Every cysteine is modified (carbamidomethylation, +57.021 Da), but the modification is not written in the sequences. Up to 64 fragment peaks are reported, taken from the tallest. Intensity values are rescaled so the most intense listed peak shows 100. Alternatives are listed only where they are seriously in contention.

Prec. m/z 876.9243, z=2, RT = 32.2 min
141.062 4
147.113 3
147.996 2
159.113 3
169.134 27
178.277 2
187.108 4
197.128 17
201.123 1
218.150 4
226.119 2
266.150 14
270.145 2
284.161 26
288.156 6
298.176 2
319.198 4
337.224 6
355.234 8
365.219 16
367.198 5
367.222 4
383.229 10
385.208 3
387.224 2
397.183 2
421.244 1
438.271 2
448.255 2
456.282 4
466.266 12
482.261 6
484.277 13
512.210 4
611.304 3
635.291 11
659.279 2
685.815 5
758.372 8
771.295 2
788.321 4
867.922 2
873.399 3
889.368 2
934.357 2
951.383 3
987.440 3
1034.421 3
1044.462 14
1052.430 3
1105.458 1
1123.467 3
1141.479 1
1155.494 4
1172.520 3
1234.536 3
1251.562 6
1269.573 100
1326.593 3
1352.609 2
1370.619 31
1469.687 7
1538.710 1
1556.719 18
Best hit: PVSVTPQGNDFEYTAK
Est. probability: 99%
Could also be: nothing close
Mods: none
Mass error: -1.5 ppm
Share of listed intensity explained: 88%
Cleavages seen: 14 of 15
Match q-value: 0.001
Protein match: M-phase phosphoprotein 9 (MPHOSPH9, Q99550)
Organism: Homo sapiens
Observed mass: 1751.834 Da
Order not fixed by the main ion series: P1-V2
Matched peaks:
- 147.11: y1
- 159.11: int. VS-CO
- 169.13: a2
- 187.11: int. VS
- 197.13: b2
- 201.12: y2-NH3
- 218.15: y2
- 226.12: int. PQ
- 266.15: b3-H2O
- 270.15: int. SVT-H2O
- 284.16: b3
- 288.16: int. SVT
- 298.18: int. VTP
- 319.20: y3
- 355.23: a4
- 365.22: b4-H2O
- 383.23: b4
- 385.21: int. SVTP
- 387.22: int. VSVT
- 397.18: int. PQGN
- 456.28: a5
- 466.27: b5-H2O
- 482.26: y4
- 484.28: b5
- 512.21: int. PQGND
- 611.30: y5
- 635.29: y11²⁺
- 659.28: int. PQGNDF
- 685.82: y12²⁺
- 758.37: y6
- 867.92: precursor-H2O²⁺
- 873.40: y7
- 987.44: y8
- 1044.46: y9
- 1155.49: y10-NH3
- 1172.52: y10
- 1251.56: y11-H2O
- 1269.57: y11
- 1352.61: y12-H2O
- 1370.62: y12
- 1469.69: y13
- 1538.71: y14-H2O
- 1556.72: y14

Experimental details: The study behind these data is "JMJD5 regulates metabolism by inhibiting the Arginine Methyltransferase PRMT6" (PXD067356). The study covers Homo sapiens and Mus musculus. The sample: genotype: JMJD5 catalytically dead mutant. Protease: trypsin. The spectra come from Orbitrap Fusion Lumos, and fragmentation was by HCD.